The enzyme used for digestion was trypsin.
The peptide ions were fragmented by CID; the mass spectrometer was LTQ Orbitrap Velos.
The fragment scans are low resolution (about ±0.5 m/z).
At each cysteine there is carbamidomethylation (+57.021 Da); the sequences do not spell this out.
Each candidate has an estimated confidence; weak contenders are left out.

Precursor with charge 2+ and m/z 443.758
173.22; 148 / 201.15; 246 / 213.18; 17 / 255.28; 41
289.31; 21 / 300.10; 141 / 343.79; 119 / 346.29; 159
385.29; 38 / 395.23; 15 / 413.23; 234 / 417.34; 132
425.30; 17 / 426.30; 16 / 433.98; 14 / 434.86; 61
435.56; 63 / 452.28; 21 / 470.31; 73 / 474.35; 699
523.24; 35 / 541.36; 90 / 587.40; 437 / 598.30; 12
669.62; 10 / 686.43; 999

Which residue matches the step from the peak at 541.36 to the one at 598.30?
The separation is 56.94, consistent with glycine (G) at residue mass 57.02.

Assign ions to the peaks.
289.31: y(2) | 346.29: y(3) | 417.34: y(4) | 474.35: y(5) | 587.40: y(6) | 686.43: y(7) | 343.79: y(7)^2 | 201.15: b(2) | 300.10: b(3) | 413.23: b(4) | 470.31: b(5) | 541.36: b(6) | 598.30: b(7) | 452.28: b(5)-18 | 523.24: b(6)-18 | 173.22: a(2) | 385.29: a(4) | 434.86: precursor-18^2

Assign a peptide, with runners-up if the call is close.
1. TVVIGAGNR: 0.99

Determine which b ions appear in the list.
b2, b3, b4, b5, b6 and b7.